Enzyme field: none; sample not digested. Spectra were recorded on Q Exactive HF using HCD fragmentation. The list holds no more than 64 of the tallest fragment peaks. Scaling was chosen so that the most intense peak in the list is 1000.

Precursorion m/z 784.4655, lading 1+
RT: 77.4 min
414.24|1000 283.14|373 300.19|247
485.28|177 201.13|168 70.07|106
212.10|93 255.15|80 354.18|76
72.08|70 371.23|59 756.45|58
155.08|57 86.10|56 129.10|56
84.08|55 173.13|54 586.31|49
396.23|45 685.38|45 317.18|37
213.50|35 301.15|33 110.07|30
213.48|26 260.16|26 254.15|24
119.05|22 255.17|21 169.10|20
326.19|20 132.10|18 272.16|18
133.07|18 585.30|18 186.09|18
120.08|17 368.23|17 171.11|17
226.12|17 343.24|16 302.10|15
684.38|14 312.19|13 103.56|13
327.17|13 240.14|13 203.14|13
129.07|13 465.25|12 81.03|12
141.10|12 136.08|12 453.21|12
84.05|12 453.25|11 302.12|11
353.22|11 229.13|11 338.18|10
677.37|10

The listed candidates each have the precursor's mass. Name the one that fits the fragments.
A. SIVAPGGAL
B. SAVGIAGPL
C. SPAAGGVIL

A; SIVAPGGAL. Series b and y, matched ions: 9 for A, 1 for B and 2 for C.

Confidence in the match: 0.99
Fragment annotation: 414.24 = y5 | 283.14 = APGG internal | 300.19 = b3 | 485.28 = y6 | 201.13 = b2 | 70.07 = imm P | 212.10 = PGG internal | 72.08 = imm V | 371.23 = b4 | 155.08 = PG internal | 86.10 = imm L/I | 173.13 = a2 | 317.18 = y4 | 260.16 = y3 | 169.10 = AP internal | 132.10 = y1 | 186.09 = GGA internal | 171.11 = VA internal | 226.12 = APG internal | 343.24 = a4 | 203.14 = y2 | 129.07 = GA internal | 141.10 = AP-CO internal | 353.22 = b4-H2O